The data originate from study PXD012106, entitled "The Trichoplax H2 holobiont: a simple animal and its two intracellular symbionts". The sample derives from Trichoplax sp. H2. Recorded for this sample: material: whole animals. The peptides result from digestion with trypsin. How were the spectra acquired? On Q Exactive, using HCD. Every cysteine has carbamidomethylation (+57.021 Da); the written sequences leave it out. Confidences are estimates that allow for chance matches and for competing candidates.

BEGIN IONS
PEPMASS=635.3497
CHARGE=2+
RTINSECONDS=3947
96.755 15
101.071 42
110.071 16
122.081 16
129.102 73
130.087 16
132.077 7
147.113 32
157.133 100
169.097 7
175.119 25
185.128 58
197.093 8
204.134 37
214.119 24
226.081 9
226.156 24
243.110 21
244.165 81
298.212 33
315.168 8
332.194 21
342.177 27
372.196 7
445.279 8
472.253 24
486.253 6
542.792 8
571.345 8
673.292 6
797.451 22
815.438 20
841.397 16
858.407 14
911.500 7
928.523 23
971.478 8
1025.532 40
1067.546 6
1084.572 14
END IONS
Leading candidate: VNQLNQQLQGK, 99%
Modified residues: none; Matched intensity: 37%; Bond coverage: 7 of 10; Source protein: SKICH domain-containing protein (TRIADDRAFT_53591, B3RPM3); Neutral mass: 1268.685 Da; Order taken from the database: V1-N2, N5-Q7
Peak identities:
129.10 y1-H2O
101.07 imm. Q
204.13 y2
147.11 y1
342.18 b3
214.12 b2
928.52 y8
332.19 y3
815.44 y7
130.09 y1-NH3
197.09 b2-NH3
315.17 y3-NH3
445.28 y4
911.50 y8-NH3
Apparently also in the isolation window: AILIDRDNNPK [z=2] - b2 185.13, y2 244.17, b3 298.21, y4 472.25, b7 797.45, y7 858.41, b9 1025.53, y9 1084.57